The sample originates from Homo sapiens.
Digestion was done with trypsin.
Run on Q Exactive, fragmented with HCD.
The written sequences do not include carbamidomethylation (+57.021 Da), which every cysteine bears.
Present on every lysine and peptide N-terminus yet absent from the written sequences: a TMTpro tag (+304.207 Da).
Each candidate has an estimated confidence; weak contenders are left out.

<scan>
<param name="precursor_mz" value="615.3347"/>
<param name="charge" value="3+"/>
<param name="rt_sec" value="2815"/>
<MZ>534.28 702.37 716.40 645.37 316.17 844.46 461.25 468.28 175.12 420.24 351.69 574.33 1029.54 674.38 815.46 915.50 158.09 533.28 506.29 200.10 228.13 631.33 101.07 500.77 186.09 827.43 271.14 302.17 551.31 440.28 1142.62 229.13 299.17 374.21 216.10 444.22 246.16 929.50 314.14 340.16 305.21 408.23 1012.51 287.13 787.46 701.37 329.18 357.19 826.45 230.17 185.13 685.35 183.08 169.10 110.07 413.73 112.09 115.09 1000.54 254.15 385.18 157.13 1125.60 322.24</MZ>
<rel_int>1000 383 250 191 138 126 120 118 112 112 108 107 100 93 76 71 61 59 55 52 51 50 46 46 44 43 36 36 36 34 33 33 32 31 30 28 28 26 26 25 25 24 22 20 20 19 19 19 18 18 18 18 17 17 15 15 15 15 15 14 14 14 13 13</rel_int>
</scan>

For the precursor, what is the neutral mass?
The calculation (m/z − 1.00728) × 3 returns 1842.982 Da.

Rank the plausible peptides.
DNPALNAQAALSQAR (confidence 99%)

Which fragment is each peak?
imm. Q (101.07), imm. R-NH3 (112.09), int. AL-CO (157.13), y1-NH3 (158.09), int. PA (169.10), y1 (175.12), int. AL (185.13), int. NA (186.09), int. AQ (200.10), int. SQ (216.10), int. LN (228.13), y2-NH3 (229.13), y2 (246.16), int. AQA (271.14), int. SQA (287.13), int. ALN (299.17), whole tag (305.21), int. NAQ (314.14), int. LSQ (329.18), y3-NH3 (357.19), y3 (374.21), int. NAQA (385.18), y8-H2O^2 (413.73), b1 (420.24), y4-NH3 (444.22), y4 (461.25), a2 (506.29), b2 (534.28), y5 (574.33), b3 (631.33), y6 (645.37), a4 (674.38), b4-NH3 (685.35), b4 (702.37), y7 (716.40), a5 (787.46), b5 (815.46), y8-H2O (826.45), y8-NH3 (827.43), y8 (844.46), y9 (915.50), b6 (929.50), b7 (1000.54), y10-NH3 (1012.51), y10 (1029.54), y11-NH3 (1125.60), y11 (1142.62)

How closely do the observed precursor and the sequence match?
From the calculated m/z, 615.3364, an error of -2.7 ppm follows.